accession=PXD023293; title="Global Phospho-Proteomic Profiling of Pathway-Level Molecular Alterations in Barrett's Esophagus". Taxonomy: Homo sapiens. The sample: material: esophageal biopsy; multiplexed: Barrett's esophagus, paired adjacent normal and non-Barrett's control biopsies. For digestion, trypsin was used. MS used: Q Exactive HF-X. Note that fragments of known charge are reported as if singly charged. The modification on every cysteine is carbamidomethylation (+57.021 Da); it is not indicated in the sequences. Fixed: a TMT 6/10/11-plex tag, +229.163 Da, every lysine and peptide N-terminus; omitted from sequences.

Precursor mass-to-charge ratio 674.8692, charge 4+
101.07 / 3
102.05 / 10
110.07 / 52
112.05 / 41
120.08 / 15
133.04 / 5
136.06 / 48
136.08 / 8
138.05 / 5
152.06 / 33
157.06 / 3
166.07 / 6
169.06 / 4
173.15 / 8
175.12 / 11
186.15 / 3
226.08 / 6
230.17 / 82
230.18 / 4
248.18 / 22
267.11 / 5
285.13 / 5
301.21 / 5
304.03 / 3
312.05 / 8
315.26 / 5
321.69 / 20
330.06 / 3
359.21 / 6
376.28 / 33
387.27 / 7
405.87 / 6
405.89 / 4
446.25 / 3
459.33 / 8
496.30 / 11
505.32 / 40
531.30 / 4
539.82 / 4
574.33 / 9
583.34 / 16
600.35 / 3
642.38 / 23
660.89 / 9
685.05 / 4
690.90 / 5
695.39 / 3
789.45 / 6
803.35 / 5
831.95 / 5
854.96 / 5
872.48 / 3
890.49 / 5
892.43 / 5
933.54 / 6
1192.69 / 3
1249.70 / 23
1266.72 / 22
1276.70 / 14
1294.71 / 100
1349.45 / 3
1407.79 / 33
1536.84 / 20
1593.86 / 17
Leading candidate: KVSMSSSEIEGNVTFHEK
Confidence in the match: 99%
Monoisotopic mass: 2695.4460 Da
Precursor error: +0.6 ppm
Intensity explained: 62%
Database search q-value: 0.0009
Measured neutral mass: 2695.448 Da
Fragment matches: immonium E at 102.05, immonium H at 110.07, immonium F at 120.08, whole tag at 230.17, int(HE) at 267.11, int(FH) at 285.13, y3(2+) at 321.69, y1 at 376.28, b3(2+) at 387.27, b5(2+) at 496.30, y2 at 505.32, b6(2+) at 539.82, b7-18(2+) at 574.33, b7(2+) at 583.34, y3 at 642.38, b9-18(2+) at 695.39, y4 at 789.45, y5-18 at 872.48, y5 at 890.49, a8 at 1266.72, b8-18 at 1276.70, b8 at 1294.71, b9 at 1407.79, b10 at 1536.84, b11 at 1593.86